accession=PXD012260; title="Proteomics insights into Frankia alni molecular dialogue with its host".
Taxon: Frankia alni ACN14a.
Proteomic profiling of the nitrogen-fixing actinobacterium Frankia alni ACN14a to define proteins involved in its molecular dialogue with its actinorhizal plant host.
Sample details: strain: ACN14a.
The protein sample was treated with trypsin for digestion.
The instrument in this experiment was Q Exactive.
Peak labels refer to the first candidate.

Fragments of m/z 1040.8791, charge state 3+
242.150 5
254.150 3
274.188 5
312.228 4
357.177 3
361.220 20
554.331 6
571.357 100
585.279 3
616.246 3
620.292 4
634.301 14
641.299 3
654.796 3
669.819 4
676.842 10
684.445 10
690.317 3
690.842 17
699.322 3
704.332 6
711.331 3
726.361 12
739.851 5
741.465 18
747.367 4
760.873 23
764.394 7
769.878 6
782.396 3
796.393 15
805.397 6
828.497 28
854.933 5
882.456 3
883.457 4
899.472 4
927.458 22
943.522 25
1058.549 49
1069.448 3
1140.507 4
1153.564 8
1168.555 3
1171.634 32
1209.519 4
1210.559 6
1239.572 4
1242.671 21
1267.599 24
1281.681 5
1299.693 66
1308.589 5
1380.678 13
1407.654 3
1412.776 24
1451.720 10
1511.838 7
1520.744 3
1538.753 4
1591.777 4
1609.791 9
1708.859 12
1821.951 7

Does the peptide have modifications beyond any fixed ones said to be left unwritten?
No, none to report.

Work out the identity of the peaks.
y2 274.188; y3 361.220; y5 571.357; y6 684.445; y7 741.465; y8 828.497; y9 943.522; y10 1058.549; y11 1171.634; y12 1242.671; y13 1299.693; y14 1412.776; y15 1511.838; b3 312.228; b7 764.394; b8 927.458; b10 1153.564; b12 1267.599; b12²⁺ 634.301; b13 1380.678; b13²⁺ 690.842; b14 1451.720; b14²⁺ 726.361; b15 1538.753; b15²⁺ 769.878; b16 1609.791; b16²⁺ 805.397; b17 1708.859; b17²⁺ 854.933; b18 1821.951; y5-NH3 554.331; y13-H2O 1281.681; b15-H2O 1520.744; b15-H2O²⁺ 760.873; b16-H2O 1591.777; b16-H2O²⁺ 796.393; internal GLA 242.150; internal EGGL 357.177

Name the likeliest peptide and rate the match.
IVVAEDHYPEGGLASAVLGALDDSGLPLSVR
Match confidence: 0.99

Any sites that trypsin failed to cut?
Zero.

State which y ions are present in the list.
y2, y3, y5, y6, y7, y8, y9, y10, y11, y12, y13, y14 and y15.